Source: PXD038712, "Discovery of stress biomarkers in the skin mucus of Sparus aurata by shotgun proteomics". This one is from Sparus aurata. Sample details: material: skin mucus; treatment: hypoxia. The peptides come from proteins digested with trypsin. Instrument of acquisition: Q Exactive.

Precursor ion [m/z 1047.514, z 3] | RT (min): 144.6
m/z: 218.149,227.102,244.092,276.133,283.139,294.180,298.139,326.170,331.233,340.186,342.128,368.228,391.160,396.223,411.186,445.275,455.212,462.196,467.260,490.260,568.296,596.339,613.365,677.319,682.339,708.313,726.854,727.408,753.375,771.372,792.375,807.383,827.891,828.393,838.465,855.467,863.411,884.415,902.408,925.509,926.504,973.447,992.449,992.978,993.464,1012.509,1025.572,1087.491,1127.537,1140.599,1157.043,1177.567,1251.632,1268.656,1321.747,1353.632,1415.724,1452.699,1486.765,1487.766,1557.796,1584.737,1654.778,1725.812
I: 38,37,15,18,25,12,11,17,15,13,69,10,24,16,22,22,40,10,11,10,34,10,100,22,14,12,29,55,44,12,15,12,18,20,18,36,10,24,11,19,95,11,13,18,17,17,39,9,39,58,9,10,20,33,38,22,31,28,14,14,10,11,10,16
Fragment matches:
- 218.149: y2
- 331.233: y3
- 445.275: y4
- 613.365: y6
- 727.408: y7
- 855.467: y8
- 926.504: y9
- 1025.572: y10
- 1140.599: y11
- 1268.656: y12
- 1415.724: y13
- 1486.765: y14
- 1557.796: y15
- 342.128: b3
- 455.212: b4
- 568.296: b5
- 682.339: b6
- 753.375: b7
- 884.415: b8
- 1012.509: b9
- 1127.537: b10
- 1353.632: b12
- 677.319: b12^2+
- 1452.699: b13
- 726.854: b13^2+
- 792.375: b14^2+
- 1654.778: b15
- 827.891: b15^2+
- 1725.812: b16
- 863.411: b16^2+
- 596.339: y6-NH3
- 1251.632: y12-NH3
- 227.102: PE internal
- 244.092: QD internal
- 276.133: FQ internal
- 283.139: NPA internal
- 326.170: PEV internal
- 340.186: PEL internal
- 391.160: FQD internal
- 396.223: PANI internal
- 462.196: AFQD internal
- 467.260: PANIA internal
- 828.393: b15^2+ 13C
- 1487.766: y14 13C
Likeliest peptide: DPELLNAMKDPEVMAAFQDVAQNPANIAK
Confidence in the match: near certain, 98%
Mods: none
Chemical formula: C136H218N36O45S2
Calculated mass: 3139.5318 Da
Matched intensity: 81%
From protein: ST13 Hsp70 interacting protein (st13, A0A671VZD4)
Observed mass: 3139.520 Da